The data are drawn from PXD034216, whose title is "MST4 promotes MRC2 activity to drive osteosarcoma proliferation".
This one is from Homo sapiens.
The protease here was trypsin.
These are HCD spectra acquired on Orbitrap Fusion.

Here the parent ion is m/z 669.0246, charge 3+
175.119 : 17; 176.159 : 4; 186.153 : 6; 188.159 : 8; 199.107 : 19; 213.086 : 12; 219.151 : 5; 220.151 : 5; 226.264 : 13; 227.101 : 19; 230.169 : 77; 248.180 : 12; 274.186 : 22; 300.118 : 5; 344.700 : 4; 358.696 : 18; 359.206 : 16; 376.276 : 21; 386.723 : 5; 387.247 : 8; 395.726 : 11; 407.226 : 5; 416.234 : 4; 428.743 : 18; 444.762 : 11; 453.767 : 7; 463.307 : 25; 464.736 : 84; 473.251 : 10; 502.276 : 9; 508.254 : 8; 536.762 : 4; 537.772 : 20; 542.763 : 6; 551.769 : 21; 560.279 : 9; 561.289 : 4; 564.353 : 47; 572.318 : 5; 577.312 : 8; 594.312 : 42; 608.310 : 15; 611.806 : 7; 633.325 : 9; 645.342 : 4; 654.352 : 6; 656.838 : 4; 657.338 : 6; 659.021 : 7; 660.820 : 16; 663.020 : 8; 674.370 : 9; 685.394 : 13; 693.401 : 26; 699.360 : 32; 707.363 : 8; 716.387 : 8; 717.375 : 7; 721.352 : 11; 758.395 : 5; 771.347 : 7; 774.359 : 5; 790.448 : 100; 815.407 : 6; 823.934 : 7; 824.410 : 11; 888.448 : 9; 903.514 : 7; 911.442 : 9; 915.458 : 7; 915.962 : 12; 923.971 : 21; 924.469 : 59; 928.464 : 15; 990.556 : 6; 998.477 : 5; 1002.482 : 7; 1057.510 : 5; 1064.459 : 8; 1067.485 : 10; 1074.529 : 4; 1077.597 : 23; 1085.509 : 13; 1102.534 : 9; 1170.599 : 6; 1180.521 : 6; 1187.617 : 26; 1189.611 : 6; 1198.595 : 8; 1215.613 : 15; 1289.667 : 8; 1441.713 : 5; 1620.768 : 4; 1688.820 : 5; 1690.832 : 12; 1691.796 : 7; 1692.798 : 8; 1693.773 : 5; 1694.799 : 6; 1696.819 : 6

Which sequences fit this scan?
(+229.16)-ENSRPDSSLPETSK(+229.16)
Estimated probability: 0.99

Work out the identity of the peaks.
| m/z | ion |
|---|---|
| 199.107 | int. PE-CO |
| 213.086 | int. PD |
| 227.101 | int. PE |
| 230.169 | whole tag |
| 300.118 | int. PDS |
| 358.696 | b4^2 |
| 359.206 | b1 |
| 376.276 | y1 |
| 386.723 | y5-H2O^2 |
| 395.726 | y5^2 |
| 407.226 | b5^2 |
| 463.307 | y2 |
| 464.736 | b6^2 |
| 473.251 | b2 |
| 508.254 | b7^2 |
| 542.763 | b8-H2O^2 |
| 551.769 | b8^2 |
| 560.279 | b3 |
| 564.353 | y3 |
| 608.310 | b9^2 |
| 645.342 | y10^2 |
| 656.838 | b10^2 |
| 657.338 | b10^2 M+1 |
| 663.020 | precursor-H2O^3 |
| 693.401 | y4 |
| 699.360 | b4-NH3 |
| 716.387 | b4 |
| 721.352 | b11^2 |
| 758.395 | y12-NH3^2 |
| 790.448 | y5 |
| 815.407 | b13^2 |
| 823.934 | y13^2 |
| 911.442 | b6-NH3 |
| 928.464 | b6 |
| 990.556 | y7 |
| 998.477 | b7-NH3 |
| 1074.529 | a8 |
| 1077.597 | y8 |
| 1085.509 | b8-NH3 |
| 1102.534 | b8 |
| 1187.617 | a9 |
| 1198.595 | b9-NH3 |
| 1215.613 | b9 |
| 1289.667 | y10 |
| 1441.713 | b11 |

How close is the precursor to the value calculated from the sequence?
Since the calculated m/z is 669.0249, the error works out to -0.5 ppm.

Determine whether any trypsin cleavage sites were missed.
Zero missed sites.

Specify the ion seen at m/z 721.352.
The peak at m/z 721.352 is b11^2: the first 11 residues (ENSRPDSSLPE), charge 2+.

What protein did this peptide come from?
DNA repair protein XRCC4 (XRCC4, Q13426), residues 297 to 310.